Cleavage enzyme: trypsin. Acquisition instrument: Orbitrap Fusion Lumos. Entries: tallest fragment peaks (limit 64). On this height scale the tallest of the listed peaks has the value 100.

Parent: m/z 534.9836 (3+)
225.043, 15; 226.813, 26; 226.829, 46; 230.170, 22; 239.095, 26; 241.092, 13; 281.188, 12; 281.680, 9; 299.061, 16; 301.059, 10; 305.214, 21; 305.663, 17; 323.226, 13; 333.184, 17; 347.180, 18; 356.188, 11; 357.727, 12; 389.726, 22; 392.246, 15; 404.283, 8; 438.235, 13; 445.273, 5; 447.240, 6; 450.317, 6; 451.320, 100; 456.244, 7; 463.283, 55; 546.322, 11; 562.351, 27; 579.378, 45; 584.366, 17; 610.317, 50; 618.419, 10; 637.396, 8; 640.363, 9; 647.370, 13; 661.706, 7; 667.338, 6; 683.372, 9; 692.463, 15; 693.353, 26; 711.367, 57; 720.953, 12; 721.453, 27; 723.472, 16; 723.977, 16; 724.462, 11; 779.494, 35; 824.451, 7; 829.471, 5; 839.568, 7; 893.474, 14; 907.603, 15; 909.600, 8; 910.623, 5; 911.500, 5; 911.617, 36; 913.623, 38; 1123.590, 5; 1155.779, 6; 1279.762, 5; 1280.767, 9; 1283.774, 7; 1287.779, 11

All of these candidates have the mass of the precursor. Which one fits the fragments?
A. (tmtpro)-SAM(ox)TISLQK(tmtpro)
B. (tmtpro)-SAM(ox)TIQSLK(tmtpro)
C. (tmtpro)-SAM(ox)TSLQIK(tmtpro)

Option A, (tmtpro)-SAM(ox)TISLQK(tmtpro). b and y ions matched to peaks: 9 for A, 7 for B and 7 for C.

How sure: 0.99
Fragment ions: 451.32 = y1, 579.38 = y2, 692.46 = y3, 779.49 = y4, 392.25 = b1, 463.28 = b2, 610.32 = b3, 711.37 = b4, 824.45 = b5, 562.35 = y2-NH3, 281.68 = y2-NH3++, 445.27 = b2-H2O, 546.32 = b3-CH4SO, 647.37 = b4-CH4SO, 693.35 = b4-H2O, 893.47 = b6-H2O, 683.37 = a4, 305.21 = cleaved tag